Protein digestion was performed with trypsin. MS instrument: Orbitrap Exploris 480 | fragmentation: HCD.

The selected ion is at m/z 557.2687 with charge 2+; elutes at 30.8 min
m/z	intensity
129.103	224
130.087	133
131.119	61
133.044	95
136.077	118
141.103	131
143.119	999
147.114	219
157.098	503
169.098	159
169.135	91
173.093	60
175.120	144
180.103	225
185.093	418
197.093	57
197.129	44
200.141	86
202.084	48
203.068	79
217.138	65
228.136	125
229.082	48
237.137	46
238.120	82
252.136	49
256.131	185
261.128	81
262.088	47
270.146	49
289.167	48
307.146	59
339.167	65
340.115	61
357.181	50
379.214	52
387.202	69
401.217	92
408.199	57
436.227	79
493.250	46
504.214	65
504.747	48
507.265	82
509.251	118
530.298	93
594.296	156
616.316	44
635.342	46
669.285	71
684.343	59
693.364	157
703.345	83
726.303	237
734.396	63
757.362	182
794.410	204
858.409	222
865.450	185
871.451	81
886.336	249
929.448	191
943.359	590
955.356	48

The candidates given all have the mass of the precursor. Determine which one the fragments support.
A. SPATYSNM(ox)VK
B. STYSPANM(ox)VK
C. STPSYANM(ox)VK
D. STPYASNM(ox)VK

A - SPATYSNM(ox)VK. Matching b and y ions: 9 for A, 2 for B, 2 for C and 3 for D.

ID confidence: 0.99
Identified fragments: 129.103 is y1-H2O, 130.087 is y1-NH3, 136.077 is imm(Y), 147.114 is y1, 157.098 is a2, 185.093 is b2, 228.136 is a3, 238.120 is b3-H2O, 252.136 is int. PAT-H2O, 256.131 is b3, 270.146 is int. PAT, 339.167 is b4-H2O, 357.181 is b4, 504.747 is y9-H2O(2+), 507.265 is y4, 530.298 is y5-CH4SO, 594.296 is y5, 693.364 is y6-CH4SO, 757.362 is y6, 794.410 is y7-CH4SO, 858.409 is y7, 865.450 is y8-CH4SO, 929.448 is y8